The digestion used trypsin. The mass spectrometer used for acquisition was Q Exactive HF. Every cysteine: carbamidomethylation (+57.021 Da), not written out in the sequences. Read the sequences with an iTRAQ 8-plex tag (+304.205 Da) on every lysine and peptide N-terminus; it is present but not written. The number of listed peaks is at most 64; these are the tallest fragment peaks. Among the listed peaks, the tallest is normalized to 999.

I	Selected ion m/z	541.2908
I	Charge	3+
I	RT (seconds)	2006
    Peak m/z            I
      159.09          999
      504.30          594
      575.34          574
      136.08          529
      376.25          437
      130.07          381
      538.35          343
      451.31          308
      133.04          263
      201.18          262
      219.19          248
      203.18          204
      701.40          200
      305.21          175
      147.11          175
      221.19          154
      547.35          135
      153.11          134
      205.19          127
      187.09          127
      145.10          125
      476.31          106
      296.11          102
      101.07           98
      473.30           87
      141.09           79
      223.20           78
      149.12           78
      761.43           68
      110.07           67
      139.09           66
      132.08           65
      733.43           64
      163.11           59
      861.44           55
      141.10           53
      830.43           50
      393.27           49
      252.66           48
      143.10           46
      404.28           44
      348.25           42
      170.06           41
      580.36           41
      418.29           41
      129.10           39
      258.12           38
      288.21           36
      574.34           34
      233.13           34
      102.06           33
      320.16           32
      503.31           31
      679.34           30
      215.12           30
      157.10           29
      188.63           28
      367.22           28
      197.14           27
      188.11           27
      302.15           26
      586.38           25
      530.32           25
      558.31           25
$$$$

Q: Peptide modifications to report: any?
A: No, none.

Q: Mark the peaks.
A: y1 +K at 451.31; y2 +S at 538.35; y3 +Y at 701.40; y4 +C at 861.44; b1 +A at 376.25; b2 +Q at 504.30; b3 +A at 575.34; b4 +W at 761.43; b3-NH3 at 558.31; a1 at 348.25; a2 at 476.31; a3 at 547.35; a4 at 733.43; immonium Q at 101.07; immonium C(cam) at 133.04; immonium Y at 136.08; immonium W at 159.09; intact tag at 305.21

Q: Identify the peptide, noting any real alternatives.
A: AQAWCYSK - 99%

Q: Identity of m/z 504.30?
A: m/z 504.30 is due to b2, that is, the first 2 residues (AQ), charge 1+.

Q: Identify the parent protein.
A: Ras-related protein Rab-7a (RAB7A, A0A452DMR1), residues 139 to 146 (other genes whose proteins hold it: 1).